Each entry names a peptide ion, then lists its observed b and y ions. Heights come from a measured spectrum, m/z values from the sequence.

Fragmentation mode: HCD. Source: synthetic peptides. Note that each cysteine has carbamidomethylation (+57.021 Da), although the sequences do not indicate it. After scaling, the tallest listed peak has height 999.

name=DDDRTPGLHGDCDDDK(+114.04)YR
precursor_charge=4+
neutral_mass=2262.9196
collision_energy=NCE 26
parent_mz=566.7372
MZ         abundance  Annotation
175.12     300        y1+
231.06     90         b2+
290.66     130        y3++
338.18     999        y2+
348.18     270        y4++
405.69     260        y5++
435.70     40         b8++
447.18     60         b12+++
465.52     220        y10+++
485.52     50         b13+++
504.23     270        b9++
523.87     60         b14+++
532.74     60         b10++
543.22     150        y7++
554.57     50         y13+++
580.32     400        y3+
590.25     260        b11++
600.73     80         y8++
603.24     80         b5+
629.24     130        y9++
640.29     40         y15+++
642.92     220        b16+++
670.27     340        b12++
678.63     60         y16+++
695.35     420        y4+
697.77     120        y10++
727.78     869        b13++
757.31     190        b7+
785.30     679        b14++
810.37     190        y5+
842.81     270        b15++
870.40     310        b8+
1007.45    60         b9+
//

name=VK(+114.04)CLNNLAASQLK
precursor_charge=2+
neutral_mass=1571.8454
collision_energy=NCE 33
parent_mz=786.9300
MZ         abundance  Annotation
147.11     140        y1+
260.20     140        y2+
342.21     170        b2+
388.26     100        y3+
422.21     50         b6++
475.29     350        y4+
502.24     210        b3+
546.32     330        y5+
617.36     430        y6+
729.37     50         b5+
730.45     180        y7+
737.40     250        y12++
843.41     50         b6+
844.49     200        y8+
956.50     40         b7+
958.53     450        y9+
1071.62    390        y10+
1098.57    40         b9+
1231.65    999        y11+
//

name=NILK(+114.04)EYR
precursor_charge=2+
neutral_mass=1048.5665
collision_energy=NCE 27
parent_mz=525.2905
MZ         abundance  Annotation
175.12     50         y1+
228.13     260        b2+
338.18     100        y2+
341.22     60         b3+
411.73     230        y5++
467.22     150        y3+
468.27     150        y6++
583.36     20         b4+
709.36     400        y4+
712.40     20         b5+
822.45     999        y5+
935.53     30         y6+
//

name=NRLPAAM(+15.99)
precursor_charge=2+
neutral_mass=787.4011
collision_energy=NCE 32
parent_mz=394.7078
MZ         abundance  Annotation
166.05     999        y1+
237.09     190        y2+
271.15     230        b2+
384.24     240        b3+
405.18     30         y4+
481.29     30         b4+
552.33     390        b5+
623.36     310        b6+
//

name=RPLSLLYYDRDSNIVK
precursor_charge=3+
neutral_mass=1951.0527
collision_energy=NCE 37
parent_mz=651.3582
MZ         abundance  Annotation
147.11     250        y1+
246.18     100        y2+
254.16     20         b2+
454.28     30         b4+
560.34     10         y5+
567.36     90         b5+
639.35     20         b10++
680.45     110        b6+
696.87     100        b11++
740.38     100        b12++
797.40     999        b13++
843.51     60         b7+
853.95     160        b14++
903.48     40         b15++
1006.57    10         b8+
1109.56    10         y9+
1121.60    70         b9+
//

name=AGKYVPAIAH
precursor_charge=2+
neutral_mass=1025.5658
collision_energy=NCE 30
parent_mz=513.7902
MZ         abundance  Annotation
156.08     599        y1+
227.11     380        y2+
257.16     190        b3+
420.22     360        b4+
449.76     190        y8++
478.27     170        y9++
508.29     999        y5+
519.29     360        b5+
607.36     270        y6+
770.42     330        y7+
800.47     110        b8+
871.50     180        b9+
//

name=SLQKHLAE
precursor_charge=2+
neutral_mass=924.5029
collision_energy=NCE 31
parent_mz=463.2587
MZ         abundance  Annotation
148.06     920        y1+
201.12     842        b2+
219.10     979        y2+
329.18     215        b3+
354.21     294        b6++
363.20     196        y6++
419.74     509        y7++
469.24     920        y4+
594.34     372        b5+
597.34     960        y5+
725.39     999        y6+
//

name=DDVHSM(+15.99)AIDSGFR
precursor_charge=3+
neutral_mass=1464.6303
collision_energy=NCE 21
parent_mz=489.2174
MZ         abundance  Annotation
231.06     40         b2+
233.62     30         y4++
291.14     30         y5++
322.19     10         y2+
347.68     30         y6++
351.13     60         b6++
379.21     100        y3+
386.65     170        b7++
443.19     50         b8++
466.24     260        y4+
500.71     60         b9++
568.76     30         y10++
581.27     999        y5+
618.30     70         y11++
694.35     50         y6+
701.26     90         b6+
765.39     30         y7+
772.29     569        b7+
885.38     50         b8+
1000.40    10         b9+
//

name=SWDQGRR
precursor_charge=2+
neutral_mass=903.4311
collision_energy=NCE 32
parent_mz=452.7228
MZ         abundance  Annotation
175.12     130        y1+
258.65     999        y4++
274.12     70         b2+
316.17     410        y5++
388.24     10         y3+
409.21     40         y6++
516.30     30         y4+
631.33     90         y5+
730.33     10         b6+
//

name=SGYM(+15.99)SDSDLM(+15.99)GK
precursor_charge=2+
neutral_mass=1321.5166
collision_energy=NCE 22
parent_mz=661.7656
MZ         abundance  Annotation
145.06     20         b2+
147.11     30         y1+
204.13     350        y2+
308.12     440        b3+
351.17     210        y3+
455.16     689        b4+
464.25     140        y4+
508.21     440        y9++
542.19     110        b5+
579.28     110        y5+
589.74     959        y10++
618.25     180        y11++
657.22     180        b6+
666.31     300        y6+
744.25     40         b7+
781.34     310        y7+
859.28     80         b8+
868.37     999        y8+
972.36     70         b9+
1015.41    440        y9+
1119.40    140        b10+
1176.42    20         b11+
1178.47    20         y10+
//

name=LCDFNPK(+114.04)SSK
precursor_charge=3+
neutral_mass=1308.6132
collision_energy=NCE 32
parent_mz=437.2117
MZ         abundance  Annotation
147.11     250        y1+
234.14     270        y2+
274.12     340        b2+
321.18     769        y3+
330.69     509        y5++
387.71     20         y6++
389.15     649        b3+
536.22     90         b4+
563.31     240        y4+
650.26     110        b5+
660.37     999        y5+
774.41     130        y6+
921.48     80         y7+
1036.51    20         y8+
//

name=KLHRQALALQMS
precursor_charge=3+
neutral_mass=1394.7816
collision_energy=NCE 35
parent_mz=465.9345
MZ         abundance  Annotation
106.05     330        y1+
237.09     190        y2+
242.19     30         b2+
367.72     70         b6++
379.25     10         b3+
424.27     240        b7++
459.79     999        b8++
516.33     679        b9++
535.35     30         b4+
580.36     370        b10++
634.35     10         y11++
645.88     20         b11++
734.44     30         b6+
847.53     40         b7+
918.56     110        b8+
1031.65    90         b9+
1159.71    10         b10+
//

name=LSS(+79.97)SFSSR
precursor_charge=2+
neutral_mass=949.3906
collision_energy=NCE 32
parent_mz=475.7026
MZ         abundance  Annotation
175.12     360        y1+
201.12     160        b2+
248.63     30         y4++
262.15     100        y2+
349.18     639        y3+
368.12     40         b3+
496.25     999        y4+
583.28     699        y5+
//